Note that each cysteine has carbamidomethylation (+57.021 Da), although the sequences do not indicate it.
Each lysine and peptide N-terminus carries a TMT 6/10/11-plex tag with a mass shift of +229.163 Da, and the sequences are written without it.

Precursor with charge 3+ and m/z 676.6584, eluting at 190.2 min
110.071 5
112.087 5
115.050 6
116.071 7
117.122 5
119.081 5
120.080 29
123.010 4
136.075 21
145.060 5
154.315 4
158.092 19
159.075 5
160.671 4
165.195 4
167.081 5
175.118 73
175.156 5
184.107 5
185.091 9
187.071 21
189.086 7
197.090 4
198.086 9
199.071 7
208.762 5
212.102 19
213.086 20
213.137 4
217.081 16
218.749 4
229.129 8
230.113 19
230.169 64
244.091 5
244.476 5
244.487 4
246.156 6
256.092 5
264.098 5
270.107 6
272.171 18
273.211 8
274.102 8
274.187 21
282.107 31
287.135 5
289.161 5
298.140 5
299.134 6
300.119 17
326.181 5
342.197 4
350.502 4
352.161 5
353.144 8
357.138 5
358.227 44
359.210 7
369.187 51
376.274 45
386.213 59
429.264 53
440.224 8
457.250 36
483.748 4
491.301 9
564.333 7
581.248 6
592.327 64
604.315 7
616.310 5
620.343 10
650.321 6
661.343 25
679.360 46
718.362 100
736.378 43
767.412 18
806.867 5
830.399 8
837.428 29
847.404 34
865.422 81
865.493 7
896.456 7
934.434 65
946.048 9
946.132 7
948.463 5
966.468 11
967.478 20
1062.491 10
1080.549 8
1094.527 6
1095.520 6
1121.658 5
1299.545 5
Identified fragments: y7 = 718.362; b6 = 865.422; y1 = 175.118; y9 = 934.434; cleaved tag = 230.169; b3 = 592.327; y3 = 386.213; b2 = 429.264; y3-NH3 = 369.187; b4 = 679.360; b1 = 358.227; b5 = 736.378; y4 = 457.250; y8 = 847.404; imm F = 120.080; a6 = 837.428; y6 = 661.343; imm Y = 136.075; int. GE = 187.071; int. TQ = 230.113; int. PN = 212.102; y1-NH3 = 158.092; int. SE = 217.081; b7 = 966.468; y10 = 1062.491; int. SGE = 274.102; y4 2+ = 229.129; y4-NH3 = 440.224; int. SE-H2O = 199.071; a3 = 564.333; y5 = 604.315; int. SE-CO = 189.086; b8 = 1094.527; int. GG = 115.050; y2 = 289.161; int. GE-CO = 159.075; int. EGG = 244.091; b7-H2O = 948.463; int. SG = 145.060; imm R-NH3 = 112.087; int. SGE-H2O = 256.092; int. PN-CO = 184.107
Top candidate: QAYSGETQSEGGFAPNR (firm)
Mods: only the fixed ones
Elemental formula: C83[13C]4H131N24[15N]O31
Precursor mass error: -0.7 ppm
Matched intensity: 71%
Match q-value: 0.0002
Species: Chlamydomonas reinhardtii
Measured neutral mass: 2026.953 Da
Stretches of unproven order: none

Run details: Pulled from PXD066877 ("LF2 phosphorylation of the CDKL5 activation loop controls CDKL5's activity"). In terms of species, the sample is from Chlamydomonas reinhardtii. Recorded for this sample: method: TMT 6-plex, Q Exactive Plus. The protein sample was treated with trypsin for digestion. Fragmented by HCD.